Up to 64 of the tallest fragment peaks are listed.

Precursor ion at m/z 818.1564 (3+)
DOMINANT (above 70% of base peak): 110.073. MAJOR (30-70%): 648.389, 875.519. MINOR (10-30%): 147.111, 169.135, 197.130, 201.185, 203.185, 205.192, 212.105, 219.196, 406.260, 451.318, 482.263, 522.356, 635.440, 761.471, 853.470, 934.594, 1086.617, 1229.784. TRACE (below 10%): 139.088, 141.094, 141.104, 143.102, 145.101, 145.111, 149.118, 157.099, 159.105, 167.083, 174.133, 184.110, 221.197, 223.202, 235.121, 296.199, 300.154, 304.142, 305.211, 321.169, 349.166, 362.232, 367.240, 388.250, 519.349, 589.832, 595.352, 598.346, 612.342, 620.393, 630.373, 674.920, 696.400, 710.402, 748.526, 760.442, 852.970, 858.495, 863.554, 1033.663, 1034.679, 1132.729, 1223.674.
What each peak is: 451.32 = y1 +K(+304.21), 522.36 = y2 +A, 635.44 = y3 +L, 748.53 = y4 +L, 863.55 = y5 +D, 934.59 = y6 +A, 1033.66 = y7 +V, 1132.73 = y8 +V, 1229.78 = y9 +P, 406.26 = b1 +(+304.21)-T, 519.35 = b2 +L, 648.39 = b3 +E, 761.47 = b4 +I, 875.52 = b5 +N, 1086.62 = b7 +PN, 1223.67 = b8 +H, 612.34 = b8^2, 710.40 = b10^2 +PV, 852.97 = b13^2 +VAD, 674.92 = y10-H2O^2, 630.37 = b3-H2O, 858.50 = b5-NH3, 620.39 = a3, 169.14 = internal-PV-CO, 184.11 = internal-NP-CO, 197.13 = internal-PV, 212.11 = internal-NP, 235.12 = internal-HP, 296.20 = internal-PVV, 349.17 = internal-PNH, 482.26 = internal-PVVAD, 595.35 = internal-PVVADL, 110.07 = Imm-H, 853.47 = b13^2 13C
Proposed peptide: (+304.21)-TLEINPNHPVVADLLAK(+304.21) [90%]
Molecular formula: C97[13C]14H186N28[15N]2O31
Calculated mass: 2451.4311 Da
Mass error: +6.6 ppm
Share of listed intensity explained: 71%
Bonds covered: 15 of 16
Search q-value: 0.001
Order not shown by the fragments: P6-N7

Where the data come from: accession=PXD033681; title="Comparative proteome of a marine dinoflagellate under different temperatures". Material from Prorocentrum donghaiense was analysed. enzyme=trypsin. The spectra come from Q Exactive, and fragmentation was by HCD.